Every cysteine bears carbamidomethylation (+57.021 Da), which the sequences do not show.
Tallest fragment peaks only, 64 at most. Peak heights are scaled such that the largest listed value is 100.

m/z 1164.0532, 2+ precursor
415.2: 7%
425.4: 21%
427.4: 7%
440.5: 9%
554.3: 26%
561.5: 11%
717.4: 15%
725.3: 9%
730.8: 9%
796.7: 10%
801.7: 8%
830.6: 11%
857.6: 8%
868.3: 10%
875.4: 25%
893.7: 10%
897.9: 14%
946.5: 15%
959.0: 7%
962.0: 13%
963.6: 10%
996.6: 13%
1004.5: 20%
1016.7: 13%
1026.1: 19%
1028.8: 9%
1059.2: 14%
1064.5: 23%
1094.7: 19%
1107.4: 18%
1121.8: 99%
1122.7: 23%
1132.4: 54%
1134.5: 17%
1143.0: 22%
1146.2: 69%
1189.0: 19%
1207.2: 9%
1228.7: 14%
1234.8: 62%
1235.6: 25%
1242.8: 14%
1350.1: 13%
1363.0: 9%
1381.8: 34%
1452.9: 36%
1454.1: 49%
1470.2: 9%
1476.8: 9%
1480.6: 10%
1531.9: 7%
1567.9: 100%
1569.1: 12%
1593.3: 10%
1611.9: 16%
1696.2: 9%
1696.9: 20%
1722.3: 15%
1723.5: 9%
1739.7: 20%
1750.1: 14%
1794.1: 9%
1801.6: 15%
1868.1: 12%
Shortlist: {"(+26)-NYQEAKDAFLGSFLYEYSR": "more likely than not"}
Ions assigned: 415.2 b_3-NH3, 425.4 y_3, 554.3 y_4, 561.5 b_4 or y_9++, 717.4 y_5, 830.6 y_6, 857.6 b_7-H2O, 875.4 b_7, 946.5 b_8, 1064.5 y_8, 1121.8 y_9, 1122.7 y_9 isotope, 1234.8 y_10, 1235.6 y_10 isotope, 1381.8 y_11, 1452.9 y_12, 1567.9 y_13, 1569.1 y_13 isotope, 1750.1 y_15-NH3

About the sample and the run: The material is from Homo sapiens. The protein sample was treated with trypsin for digestion. Fragments were measured at unit resolution, so match them within 0.5 m/z.